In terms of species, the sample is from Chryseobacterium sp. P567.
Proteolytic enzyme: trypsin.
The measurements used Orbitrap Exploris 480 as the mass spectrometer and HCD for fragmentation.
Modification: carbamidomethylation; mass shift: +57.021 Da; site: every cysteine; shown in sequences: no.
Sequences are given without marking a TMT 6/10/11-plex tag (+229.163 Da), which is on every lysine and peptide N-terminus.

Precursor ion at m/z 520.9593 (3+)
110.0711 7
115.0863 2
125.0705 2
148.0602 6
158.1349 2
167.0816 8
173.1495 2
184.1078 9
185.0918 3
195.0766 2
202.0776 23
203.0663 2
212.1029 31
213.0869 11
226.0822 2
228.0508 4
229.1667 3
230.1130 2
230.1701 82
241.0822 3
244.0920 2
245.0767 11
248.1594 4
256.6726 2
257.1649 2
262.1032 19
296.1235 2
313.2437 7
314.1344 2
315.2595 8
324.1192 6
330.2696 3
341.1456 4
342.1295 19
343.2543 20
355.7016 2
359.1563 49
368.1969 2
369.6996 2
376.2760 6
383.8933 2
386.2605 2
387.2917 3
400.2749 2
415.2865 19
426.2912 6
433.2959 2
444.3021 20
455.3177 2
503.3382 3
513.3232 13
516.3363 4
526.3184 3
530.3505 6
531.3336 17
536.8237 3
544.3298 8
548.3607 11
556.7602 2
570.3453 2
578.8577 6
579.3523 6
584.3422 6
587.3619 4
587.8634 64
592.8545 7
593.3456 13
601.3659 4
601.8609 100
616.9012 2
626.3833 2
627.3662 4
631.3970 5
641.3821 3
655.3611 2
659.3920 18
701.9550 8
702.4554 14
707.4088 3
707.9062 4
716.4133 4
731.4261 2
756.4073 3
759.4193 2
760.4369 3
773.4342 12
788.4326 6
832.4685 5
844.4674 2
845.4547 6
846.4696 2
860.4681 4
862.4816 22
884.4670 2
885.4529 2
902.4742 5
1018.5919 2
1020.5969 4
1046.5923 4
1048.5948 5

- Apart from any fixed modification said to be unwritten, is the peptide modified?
  Nope.

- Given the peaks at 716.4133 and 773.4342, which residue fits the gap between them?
  Peak-to-peak difference 57.0209; matches glycine (G), residue mass 57.0215.

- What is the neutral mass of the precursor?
  1559.856 Da = 3 × (m/z − 1.00728).

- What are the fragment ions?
  y1+ (148.0602), y2+ (262.1032), y3+ (359.1563), y4+ (716.4133), y5+ (773.4342), y6+ (902.4742), b1+ (343.2543), b2+ (444.3021), b3+ (531.3336), b4+ (659.3920), b5+ (788.4326), b6+ (845.4547), b7++ (601.8609), b9++ (707.4088), y2-H2O+ (244.0920), y2-NH3+ (245.0767), y3-H2O+ (341.1456), y3-NH3+ (342.1295), y5-NH3+ (756.4073), y6-H2O+ (884.4670), y6-NH3+ (885.4529), b2-H2O+ (426.2912), b3-H2O+ (513.3232), b4-H2O+ (641.3821), b7-H2O++ (592.8545), b7-NH3++ (593.3456), a1+ (315.2595), a3+ (503.3382), a4+ (631.3970), a5+ (760.4369), int PN-CO (184.1078), int PN (212.1029), int GK-CO (387.2917), int GK (415.2865), int KP (455.3177), int EGK-H2O (526.3184), int EGK (544.3298), int GKPN (626.3833), intact tag (230.1701), b9++ isotope (707.9062)

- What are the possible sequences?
  ITSQEGKPNE [0.99]

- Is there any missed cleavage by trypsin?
  The peptide contains none.

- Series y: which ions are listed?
  y1, y2, y3, y4, y5 and y6.

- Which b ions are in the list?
  b1, b2, b3, b4, b5, b6, b7 and b9.